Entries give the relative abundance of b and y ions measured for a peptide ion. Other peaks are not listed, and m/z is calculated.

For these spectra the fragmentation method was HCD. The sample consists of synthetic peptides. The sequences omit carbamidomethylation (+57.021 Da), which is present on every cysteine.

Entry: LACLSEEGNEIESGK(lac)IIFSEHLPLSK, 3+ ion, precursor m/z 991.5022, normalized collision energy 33
147.113 : 0.18 (y1)
185.128 : 0.18 (b2)
234.145 : 0.19 (y2)
444.282 : 1.00 (y4)
557.366 : 0.15 (y5)
694.425 : 0.16 (y6)
823.467 : 0.04 (y7)
878.978 : 0.04 (y15^2)
910.499 : 0.24 (y8)
935.520 : 0.06 (y16^2)
1000.041 : 0.05 (y17^2)
1057.568 : 0.43 (y9)
1085.573 : 0.13 (y19^2)
1170.652 : 0.36 (y10)
1258.132 : 0.14 (y22^2)
1283.736 : 0.18 (y11)
1314.674 : 0.07 (y23^2)
1483.852 : 0.06 (y12)
1540.873 : 0.13 (y13)
1627.905 : 0.26 (y14)
1756.948 : 0.14 (y15)

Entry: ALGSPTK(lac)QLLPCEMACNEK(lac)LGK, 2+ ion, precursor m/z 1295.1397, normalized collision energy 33
147.113 : 0.36 (y1)
185.128 : 0.21 (b2)
204.134 : 0.19 (y2)
242.150 : 0.22 (b3)
317.218 : 0.12 (y3)
329.182 : 0.45 (b4)
517.334 : 0.36 (y4)
527.282 : 1.00 (b6)
727.398 : 0.19 (b7)
855.457 : 0.17 (b8)
968.541 : 0.35 (b9)

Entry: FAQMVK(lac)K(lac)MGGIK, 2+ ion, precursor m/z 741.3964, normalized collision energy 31
147.113 : 0.84 (y1)
219.113 : 0.71 (b2)
260.197 : 0.08 (y2)
317.218 : 0.19 (y3)
347.171 : 0.62 (b3)
374.240 : 0.42 (y4)
453.260 : 0.36 (y7^2)
478.212 : 0.13 (b4)
489.260 : 0.02 (b7^2)
502.794 : 0.12 (y8^2)
505.280 : 0.59 (y5)
554.780 : 0.01 (b8^2)
568.314 : 0.02 (y9^2)
577.280 : 0.08 (b5)
583.291 : 0.01 (b9^2)
632.344 : 0.15 (y10^2)
705.396 : 0.51 (y6)
777.396 : 0.02 (b6)
905.512 : 1.00 (y7)
1004.581 : 0.51 (y8)
1135.621 : 0.55 (y9)
1165.574 : 0.05 (b9)
1263.680 : 0.14 (y10)
1334.717 : 0.04 (y11)

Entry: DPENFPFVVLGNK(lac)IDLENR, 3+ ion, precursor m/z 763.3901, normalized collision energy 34
175.119 : 0.20 (y1)
213.087 : 0.09 (b2)
289.162 : 0.36 (y2)
342.130 : 0.10 (b3)
418.204 : 0.18 (y3)
456.173 : 0.25 (b4)
480.261 : 0.03 (y7^2)
531.289 : 0.65 (y4)
537.283 : 0.01 (y8^2)
603.241 : 0.54 (b5)
646.315 : 1.00 (y5)
700.294 : 0.08 (b6)
721.404 : 0.04 (y12^2)
759.400 : 0.87 (y6)
847.362 : 0.28 (b7)
946.430 : 0.35 (b8)
959.516 : 0.22 (y7)
1045.499 : 0.18 (b9)
1057.526 : 0.03 (b18^2)
1073.559 : 0.22 (y8)
1130.580 : 0.86 (y9)
1158.583 : 0.02 (b10)
1215.604 : 0.02 (b11)
1243.664 : 0.28 (y10)
1342.733 : 0.08 (y11)

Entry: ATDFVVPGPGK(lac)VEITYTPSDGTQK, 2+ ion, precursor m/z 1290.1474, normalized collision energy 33
147.113 : 0.09 (y1)
173.092 : 0.09 (b2)
288.119 : 0.56 (b3)
433.241 : 0.38 (y4)
435.187 : 0.50 (b4)
534.256 : 0.41 (b5)
548.267 : 0.09 (y5)
633.324 : 0.13 (b6)
732.352 : 1.00 (y7)
833.400 : 0.33 (y8)
973.989 : 0.23 (y18^2)
996.463 : 0.15 (y9)
1097.511 : 0.26 (y10)
1210.595 : 0.17 (y11)
1339.638 : 0.22 (y12)
1438.706 : 0.18 (y13)
1946.971 : 0.14 (y18)

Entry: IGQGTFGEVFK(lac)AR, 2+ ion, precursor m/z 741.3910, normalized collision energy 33
171.113 : 0.10 (b2)
175.119 : 0.17 (y1)
246.156 : 0.13 (y2)
299.171 : 0.10 (b3)
356.193 : 0.03 (b4)
411.229 : 0.03 (y6^2)
446.272 : 0.14 (y3)
457.241 : 0.02 (b5)
513.274 : 0.01 (y8^2)
593.341 : 0.33 (y4)
692.409 : 0.33 (y5)
821.452 : 0.17 (y6)
878.473 : 1.00 (y7)
1025.542 : 0.73 (y8)
1126.589 : 0.28 (y9)
1183.611 : 0.66 (y10)
1311.669 : 0.04 (y11)
1368.691 : 0.14 (y12)